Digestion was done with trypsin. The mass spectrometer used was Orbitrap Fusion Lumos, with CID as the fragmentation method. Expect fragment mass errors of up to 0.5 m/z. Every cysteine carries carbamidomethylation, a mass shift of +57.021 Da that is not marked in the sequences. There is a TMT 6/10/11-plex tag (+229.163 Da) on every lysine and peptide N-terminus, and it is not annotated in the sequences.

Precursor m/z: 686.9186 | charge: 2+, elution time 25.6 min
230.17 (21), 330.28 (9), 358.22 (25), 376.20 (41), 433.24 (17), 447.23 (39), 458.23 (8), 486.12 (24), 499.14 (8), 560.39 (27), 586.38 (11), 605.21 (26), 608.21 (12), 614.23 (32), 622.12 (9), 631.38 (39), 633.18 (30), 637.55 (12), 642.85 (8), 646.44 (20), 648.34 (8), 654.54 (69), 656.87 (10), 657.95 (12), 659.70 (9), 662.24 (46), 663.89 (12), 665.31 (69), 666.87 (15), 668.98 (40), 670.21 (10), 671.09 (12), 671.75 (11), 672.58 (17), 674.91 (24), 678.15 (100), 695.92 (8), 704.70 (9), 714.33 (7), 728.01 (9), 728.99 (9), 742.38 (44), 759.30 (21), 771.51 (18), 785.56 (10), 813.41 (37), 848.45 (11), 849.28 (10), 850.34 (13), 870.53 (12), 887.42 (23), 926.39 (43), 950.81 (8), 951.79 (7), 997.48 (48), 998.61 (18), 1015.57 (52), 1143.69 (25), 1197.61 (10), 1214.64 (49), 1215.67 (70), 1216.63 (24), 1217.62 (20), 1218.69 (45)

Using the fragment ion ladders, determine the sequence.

For the precursor at m/z 686.9186 in charge state 2+, the neutral mass is 1371.823 Da.

We read the y series from the C-terminus, starting from water plus a proton (19.018):
y1 376.20: +357.18 = K(+229.16)
y2 447.23: +71.03 = A
y3 560.39: +113.16 = L/I
y4 631.38: +70.99 = A
y5 759.30: +127.92 = Q
y6 887.42: +128.12 = Q
y7 1015.57: +128.15 = Q
Delta (MH+ - last y): 357.26 = Q with the terminal +229.16

b ions: N-terminus first, starting mass one proton (1.007):
b2 486.12: +485.11 = possibly Q + Q, after taking off the terminal +229.16
b3 614.23: +128.11 = Q
b4 742.38: +128.15 = Q
b5 813.41: +71.03 = A
b6 926.39: +112.98 = L/I
b7 997.48: +71.09 = A
From the end of the b ladder to the whole peptide (MH+, less water): 357.34 = K(+229.16)

QQQQALAK, calculated mass 1371.824 Da, is the peptide that was matched. The ladders do not distinguish L from I.

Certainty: confident, 99%
Ions assigned: 376.20 y1, 447.23 y2, 560.39 y3, 631.38 y4, 759.30 y5, 887.42 y6, 1015.57 y7, 486.12 b2, 614.23 b3, 742.38 b4, 813.41 b5, 926.39 b6, 997.48 b7, 330.28 a1, 458.23 a2, 586.38 a3, 714.33 a4, 358.22 b1 or y1-H2O, 678.15 parent-H2O++, 998.61 b7 13C